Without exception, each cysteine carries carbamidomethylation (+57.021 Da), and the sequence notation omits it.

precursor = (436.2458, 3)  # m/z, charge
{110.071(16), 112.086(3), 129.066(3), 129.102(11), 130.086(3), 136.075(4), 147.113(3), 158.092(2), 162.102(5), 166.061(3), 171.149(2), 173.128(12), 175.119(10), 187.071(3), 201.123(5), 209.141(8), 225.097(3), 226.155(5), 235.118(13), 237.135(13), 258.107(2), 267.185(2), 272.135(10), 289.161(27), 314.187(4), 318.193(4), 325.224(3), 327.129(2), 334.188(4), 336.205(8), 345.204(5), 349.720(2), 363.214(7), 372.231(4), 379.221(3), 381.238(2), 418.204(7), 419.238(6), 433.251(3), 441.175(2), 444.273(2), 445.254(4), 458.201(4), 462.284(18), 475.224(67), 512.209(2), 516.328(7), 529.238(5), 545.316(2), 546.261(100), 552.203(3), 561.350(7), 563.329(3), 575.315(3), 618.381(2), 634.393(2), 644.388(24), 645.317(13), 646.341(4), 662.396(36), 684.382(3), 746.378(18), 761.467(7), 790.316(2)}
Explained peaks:
ion	m/z
y1	175.119
y2	289.161
y3	418.204
y4	475.224
y5	546.261
y7	746.378
b2	226.155
b3	363.214
b4	462.284
b5	561.350
b6	662.396
b7	761.467
b7++	381.238
y1-NH3	158.092
y2-NH3	272.135
y4-NH3	458.201
y5-NH3	529.238
b3-H2O	345.204
b4-H2O	444.273
b4-NH3	445.254
b6-H2O	644.388
b7-H2O++	372.231
int(AG)	129.066
int(VT-CO)	173.128
int(GE)	187.071
int(VT)	201.123
int(HV-CO)	209.141
int(PH)	235.118
int(HV)	237.135
int(AGE)	258.107
int(PHV)	334.188
int(HVV)	336.205
imm H	110.071
imm R-NH3	112.086
Candidate: KPHVVTVAGENR [99%]
Modified residues: none; Calculated mass: 1305.7153 Da; Mass error: +0.2 ppm; Share of listed intensity explained: 80%

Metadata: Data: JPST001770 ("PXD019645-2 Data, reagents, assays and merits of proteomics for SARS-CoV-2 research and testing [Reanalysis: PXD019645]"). Protease used: trypsin. Source instrument: Orbitrap Fusion Lumos.